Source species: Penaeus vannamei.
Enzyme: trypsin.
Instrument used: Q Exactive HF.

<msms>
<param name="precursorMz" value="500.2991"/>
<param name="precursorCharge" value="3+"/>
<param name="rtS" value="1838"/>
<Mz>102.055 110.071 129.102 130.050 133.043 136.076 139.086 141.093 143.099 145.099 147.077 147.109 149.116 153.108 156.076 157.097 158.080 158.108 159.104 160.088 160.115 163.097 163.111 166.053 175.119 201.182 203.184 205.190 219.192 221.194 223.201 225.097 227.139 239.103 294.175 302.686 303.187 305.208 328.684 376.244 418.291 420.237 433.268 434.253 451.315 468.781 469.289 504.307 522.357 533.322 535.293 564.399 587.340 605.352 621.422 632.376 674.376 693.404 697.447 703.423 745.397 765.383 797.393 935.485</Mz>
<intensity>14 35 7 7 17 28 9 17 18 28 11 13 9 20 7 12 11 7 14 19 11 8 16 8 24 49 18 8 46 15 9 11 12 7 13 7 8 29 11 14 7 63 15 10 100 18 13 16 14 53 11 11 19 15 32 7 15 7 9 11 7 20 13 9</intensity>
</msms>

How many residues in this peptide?
Length: 9 residues.

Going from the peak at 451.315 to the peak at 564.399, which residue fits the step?
A gap of 113.084 fits leucine or isoleucine (L/I), residue mass 113.084.

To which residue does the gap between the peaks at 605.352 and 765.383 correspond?
gap=160.031; residue=cysteine (C) with carbamidomethylation; residue mass=160.031

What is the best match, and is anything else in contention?
  (itraq8)-AGATC(cam)IGIK(itraq8) (very high, 99%)

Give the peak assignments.
451.315	y1
564.399	y2
621.422	y3
376.244	b1
433.268	b2
504.307	b3
605.352	b4
765.383	b5
935.485	b7
587.340	b4-H2O
133.043	C(cam) immonium
305.208	tag ion

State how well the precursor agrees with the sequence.
The theoretical value, m/z 500.3006, yields a relative error of -2.9 ppm.